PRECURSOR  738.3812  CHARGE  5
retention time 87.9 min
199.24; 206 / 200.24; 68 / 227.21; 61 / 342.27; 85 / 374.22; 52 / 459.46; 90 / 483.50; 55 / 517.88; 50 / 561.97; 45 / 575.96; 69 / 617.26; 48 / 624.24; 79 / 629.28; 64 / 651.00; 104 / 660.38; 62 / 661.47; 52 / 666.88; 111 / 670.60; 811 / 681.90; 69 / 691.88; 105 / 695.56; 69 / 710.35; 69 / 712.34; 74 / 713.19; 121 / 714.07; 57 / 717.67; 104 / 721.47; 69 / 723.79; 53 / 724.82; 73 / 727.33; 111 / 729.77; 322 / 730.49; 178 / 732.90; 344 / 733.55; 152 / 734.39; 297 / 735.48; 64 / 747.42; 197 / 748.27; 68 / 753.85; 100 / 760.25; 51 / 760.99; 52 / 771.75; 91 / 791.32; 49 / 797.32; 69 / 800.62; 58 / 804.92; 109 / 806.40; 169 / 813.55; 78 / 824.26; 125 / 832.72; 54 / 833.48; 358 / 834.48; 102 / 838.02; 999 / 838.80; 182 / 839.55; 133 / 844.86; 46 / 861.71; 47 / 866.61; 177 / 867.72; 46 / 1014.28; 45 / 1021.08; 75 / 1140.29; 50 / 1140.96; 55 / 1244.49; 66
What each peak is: {"199.24": "a2", "227.21": "b2", "342.27": "b3", "374.22": "y6(2+)", "459.46": "y8(2+)", "660.38": "y5", "730.49": "y6-NH3", "747.42": "y6", "748.27": "y6 isotope", "806.40": "y21(3+)", "813.55": "b14(2+)", "1140.29": "y20(2+)"}
Sequences that fit:
1. LLDPPLHEFLPHTDEEIREVMSATGISEDKIR | 0.90
PTMs: none
Monoisotopic mass: 3686.8614 Da
Error: +2.2 ppm
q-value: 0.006

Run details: Sample species: Methylorubrum extorquens PA1. Conditions of this sample: strain: PA1; material: bacterial cells; setting: in planta (Arabidopsis thaliana phyllosphere). The peptides result from digestion with trypsin. These are HCD spectra acquired on Orbitrap Fusion. Fragment masses are of low resolution, good to about 0.5 m/z.